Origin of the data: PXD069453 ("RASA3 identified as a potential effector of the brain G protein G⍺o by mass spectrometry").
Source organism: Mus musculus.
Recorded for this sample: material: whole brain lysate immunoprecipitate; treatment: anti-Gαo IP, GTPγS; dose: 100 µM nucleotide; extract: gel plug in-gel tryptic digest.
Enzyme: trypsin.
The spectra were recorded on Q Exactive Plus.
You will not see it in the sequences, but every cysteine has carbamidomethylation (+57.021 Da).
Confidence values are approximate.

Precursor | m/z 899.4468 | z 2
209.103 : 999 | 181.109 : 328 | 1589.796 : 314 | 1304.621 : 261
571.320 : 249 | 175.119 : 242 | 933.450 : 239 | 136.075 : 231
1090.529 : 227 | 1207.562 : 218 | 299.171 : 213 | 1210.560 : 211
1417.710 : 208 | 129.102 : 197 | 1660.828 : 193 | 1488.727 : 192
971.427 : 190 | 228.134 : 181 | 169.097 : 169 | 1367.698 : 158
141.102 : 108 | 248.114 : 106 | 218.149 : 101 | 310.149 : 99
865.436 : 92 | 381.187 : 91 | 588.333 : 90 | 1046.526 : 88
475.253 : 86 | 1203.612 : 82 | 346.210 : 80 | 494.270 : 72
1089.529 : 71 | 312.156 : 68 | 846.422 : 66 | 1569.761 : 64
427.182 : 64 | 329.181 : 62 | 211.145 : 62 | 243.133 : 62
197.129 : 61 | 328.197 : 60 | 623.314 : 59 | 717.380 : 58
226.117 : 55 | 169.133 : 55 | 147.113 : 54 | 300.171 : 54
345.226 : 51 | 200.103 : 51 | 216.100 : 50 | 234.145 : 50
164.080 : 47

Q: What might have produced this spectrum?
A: HATALEELSEQ(deam)LEQAK
Reliability: 0.99

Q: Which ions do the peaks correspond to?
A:
y1: 147.113
y2: 218.149
y3: 346.210
y4: 475.253
y5: 588.333
y6: 717.380
y7: 846.422
y8: 933.450
y9: 1046.526
y11: 1304.621
y12: 1417.710
y13: 1488.727
y14: 1589.796
y15: 1660.828
b2: 209.103
b3: 310.149
b4: 381.187
b5: 494.270
b6: 623.314
b8: 865.436
b11: 1210.560
y1-H2O: 129.102
y3-H2O: 328.197
y3-NH3: 329.181
y5-NH3: 571.320
a2: 181.109
int. QA: 200.103
int. LE: 243.133

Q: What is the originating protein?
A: Myosin-10 (Myh10, Q61879), residues 1201 to 1216.